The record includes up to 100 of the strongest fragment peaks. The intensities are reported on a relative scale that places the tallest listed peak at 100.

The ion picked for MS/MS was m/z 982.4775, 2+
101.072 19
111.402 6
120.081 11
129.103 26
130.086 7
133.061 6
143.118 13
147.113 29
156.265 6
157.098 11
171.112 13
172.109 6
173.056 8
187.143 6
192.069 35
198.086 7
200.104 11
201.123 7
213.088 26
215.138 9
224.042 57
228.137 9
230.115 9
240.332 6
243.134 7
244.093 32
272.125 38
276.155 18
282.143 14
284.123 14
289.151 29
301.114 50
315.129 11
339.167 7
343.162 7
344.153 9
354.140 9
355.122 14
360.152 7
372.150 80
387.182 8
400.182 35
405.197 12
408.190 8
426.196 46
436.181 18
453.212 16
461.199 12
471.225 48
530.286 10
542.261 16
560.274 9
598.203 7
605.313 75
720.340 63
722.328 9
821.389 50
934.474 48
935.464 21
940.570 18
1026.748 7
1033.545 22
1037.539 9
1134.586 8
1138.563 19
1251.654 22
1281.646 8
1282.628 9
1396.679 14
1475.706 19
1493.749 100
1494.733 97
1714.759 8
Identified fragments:
- y1, 147.11
- y2, 276.16
- y3, 405.20
- y5, 605.31
- y6, 720.34
- y7, 821.39
- y8, 934.47
- y9, 1033.55
- y10, 1134.59
- y11, 1281.65
- y12, 1396.68
- y13, 1493.75
- b2, 157.10
- b3, 272.13
- b4, 400.18
- b5, 471.23
- y1-NH3, 130.09
- y3-H2O, 387.18
- y13-H2O, 1475.71
- b5-H2O, 453.21
- a2, 129.10
- internal QA-CO, 172.11
- internal GD, 173.06
- internal LT-CO, 187.14
- internal QA, 200.10
- internal TV, 201.12
- internal PD, 213.09
- internal LT, 215.14
- internal LE, 243.13
- internal DQ, 244.09
- internal APD, 284.12
- internal GDQ, 301.11
- internal DQA, 315.13
- internal GDQA, 372.15
- internal PDFTV, 560.27
- imm(Q), 101.07
- imm(F), 120.08
Call: VGDQAPDFTVLTN(deam)SLEEK
P(correct): 99%
PTMs: deamidation on N13; Formula: C85H134N20O33; Theoretical neutral mass: 1962.9422 Da; Precursor mass error: -0.9 ppm; Cleavages seen: 15 of 17; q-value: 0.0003; Protein's organism: Bacillus subtilis; Measured neutral mass: 1962.940 Da; Stretches of unproven order: V1-G2, S14-L15

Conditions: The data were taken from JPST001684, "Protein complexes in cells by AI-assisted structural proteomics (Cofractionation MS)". Taxonomy: Bacillus subtilis subsp. subtilis str. 168. Experimental condition: strain: 168. For digestion, trypsin was used. Measured on Q Exactive.